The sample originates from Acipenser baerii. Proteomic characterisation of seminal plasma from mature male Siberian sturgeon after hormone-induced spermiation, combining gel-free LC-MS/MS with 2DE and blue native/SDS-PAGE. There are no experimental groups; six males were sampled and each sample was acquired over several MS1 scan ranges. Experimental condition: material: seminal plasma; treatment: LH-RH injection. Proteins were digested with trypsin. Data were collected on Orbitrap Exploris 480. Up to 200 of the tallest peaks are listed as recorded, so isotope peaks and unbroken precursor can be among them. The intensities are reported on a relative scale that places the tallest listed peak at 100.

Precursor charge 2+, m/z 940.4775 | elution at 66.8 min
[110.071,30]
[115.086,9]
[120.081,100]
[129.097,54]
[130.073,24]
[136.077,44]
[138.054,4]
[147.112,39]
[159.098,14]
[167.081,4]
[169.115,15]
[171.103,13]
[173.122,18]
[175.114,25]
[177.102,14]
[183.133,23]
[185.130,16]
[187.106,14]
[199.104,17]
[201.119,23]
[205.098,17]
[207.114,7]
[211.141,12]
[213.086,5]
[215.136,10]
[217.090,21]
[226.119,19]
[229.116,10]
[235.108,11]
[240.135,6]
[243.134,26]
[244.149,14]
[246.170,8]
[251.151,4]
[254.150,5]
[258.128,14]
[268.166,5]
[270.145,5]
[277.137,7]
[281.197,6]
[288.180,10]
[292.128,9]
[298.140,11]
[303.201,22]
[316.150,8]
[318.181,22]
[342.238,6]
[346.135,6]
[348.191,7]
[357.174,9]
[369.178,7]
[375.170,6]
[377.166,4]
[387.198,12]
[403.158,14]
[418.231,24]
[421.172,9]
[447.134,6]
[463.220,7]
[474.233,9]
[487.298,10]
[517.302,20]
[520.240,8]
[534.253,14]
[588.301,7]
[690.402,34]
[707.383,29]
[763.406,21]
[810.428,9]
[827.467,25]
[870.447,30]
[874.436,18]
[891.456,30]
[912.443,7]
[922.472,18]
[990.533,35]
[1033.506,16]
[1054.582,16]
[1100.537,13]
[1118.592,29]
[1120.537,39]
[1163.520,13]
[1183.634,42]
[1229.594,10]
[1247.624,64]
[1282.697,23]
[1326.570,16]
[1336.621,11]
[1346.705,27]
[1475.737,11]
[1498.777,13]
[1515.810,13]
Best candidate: LGFSEVEQVQM(ox)VVDGVK
Probability correct: 0.99
Other possibilities: none close
Molecular formula: C82H134N20O28S | Calculated monoisotopic mass: 1878.9397 Da | Error: +0.4 ppm | Backbone bonds with an ion: 12 of 16 | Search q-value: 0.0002 | Observed mass: 1878.940 Da | Order not fixed by the main ion series: L1-F3, M11-V12, G15-V16
Annotated peaks: [(120.081, "immonium F"), (1247.624, "y11+"), (1183.634, "y11-CH4SO+"), (147.112, "y1+"), (990.533, "y9+"), (891.456, "y8+"), (1118.592, "y10+"), (1346.705, "y12+"), (827.467, "y8-CH4SO+"), (418.231, "y4+"), (1282.697, "y12-CH4SO+"), (318.181, "b3+"), (303.201, "y3+"), (763.406, "y7+"), (517.302, "y5+"), (874.436, "y8-NH3+"), (534.253, "b5+"), (1100.537, "b10-NH3+"), (1498.777, "y14-CH4SO+"), (387.198, "b4-H2O+"), (1475.737, "y13+"), (298.140, "internal-SEV-H2O"), (421.172, "internal-GFSE"), (292.128, "internal-GFS"), (357.174, "internal-VEQ"), (316.150, "internal-SEV"), (463.220, "internal-FSEV"), (375.170, "internal-VQM(ox)")]